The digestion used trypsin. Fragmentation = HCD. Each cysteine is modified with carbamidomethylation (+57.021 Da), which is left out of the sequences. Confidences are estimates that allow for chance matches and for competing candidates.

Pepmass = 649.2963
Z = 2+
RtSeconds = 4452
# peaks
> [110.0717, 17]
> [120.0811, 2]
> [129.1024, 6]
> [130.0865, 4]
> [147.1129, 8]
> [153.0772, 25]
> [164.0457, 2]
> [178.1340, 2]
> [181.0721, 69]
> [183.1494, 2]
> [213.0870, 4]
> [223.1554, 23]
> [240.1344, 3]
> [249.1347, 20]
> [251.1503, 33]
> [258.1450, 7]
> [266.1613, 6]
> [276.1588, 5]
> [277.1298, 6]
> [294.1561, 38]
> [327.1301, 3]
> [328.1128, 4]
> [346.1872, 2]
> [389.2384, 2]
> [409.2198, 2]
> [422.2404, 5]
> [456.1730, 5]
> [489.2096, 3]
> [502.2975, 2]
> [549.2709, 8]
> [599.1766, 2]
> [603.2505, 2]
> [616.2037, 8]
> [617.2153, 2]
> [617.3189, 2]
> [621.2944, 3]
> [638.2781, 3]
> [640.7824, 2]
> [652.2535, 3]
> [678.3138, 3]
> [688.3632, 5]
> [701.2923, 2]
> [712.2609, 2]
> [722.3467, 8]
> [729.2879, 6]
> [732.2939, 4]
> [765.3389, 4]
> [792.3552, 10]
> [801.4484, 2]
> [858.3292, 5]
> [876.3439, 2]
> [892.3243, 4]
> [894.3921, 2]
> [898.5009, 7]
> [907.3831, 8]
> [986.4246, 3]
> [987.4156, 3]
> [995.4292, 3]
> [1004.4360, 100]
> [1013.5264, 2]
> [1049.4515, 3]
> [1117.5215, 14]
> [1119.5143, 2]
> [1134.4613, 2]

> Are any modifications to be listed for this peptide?
Yes, it has carbamylation on the N-terminus.

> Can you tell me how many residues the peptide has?
It has 10 residues.

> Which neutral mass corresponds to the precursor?
Evaluating 2 × (m/z − 1.00728) gives 1296.578 Da.

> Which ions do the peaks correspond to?
* 147.1129 = y1
* 276.1588 = y2
* 389.2384 = y3
* 549.2709 = y4
* 678.3138 = y5
* 792.3552 = y6
* 907.3831 = y7
* 1004.4360 = y8
* 1117.5215 = y9
* 181.0721 = b1
* 294.1561 = b2
* 129.1024 = y1-H2O
* 130.0865 = y1-NH3
* 258.1450 = y2-H2O
* 986.4246 = y8-H2O
* 987.4156 = y8-NH3
* 603.2505 = b5-NH3
* 732.2939 = b6-NH3
* 892.3243 = b7-NH3
* 1134.4613 = b9-NH3
* 153.0772 = a1
* 266.1613 = a2
* 640.7824 = precursor-NH3++
* 213.0870 = internal PD
* 327.1301 = internal PDN
* 456.1730 = internal PDNE
* 616.2037 = internal PDNEC
* 729.2879 = internal PDNECI
* 110.0717 = H immonium

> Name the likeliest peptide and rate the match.
* (carb)-HLPDNECIEK, 99%

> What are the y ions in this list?
y1, y2, y3, y4, y5, y6, y7, y8 and y9.

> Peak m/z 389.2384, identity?
The ion observed at m/z 389.2384 is y3. It represents the last 3 residues (IEK), charge 1+.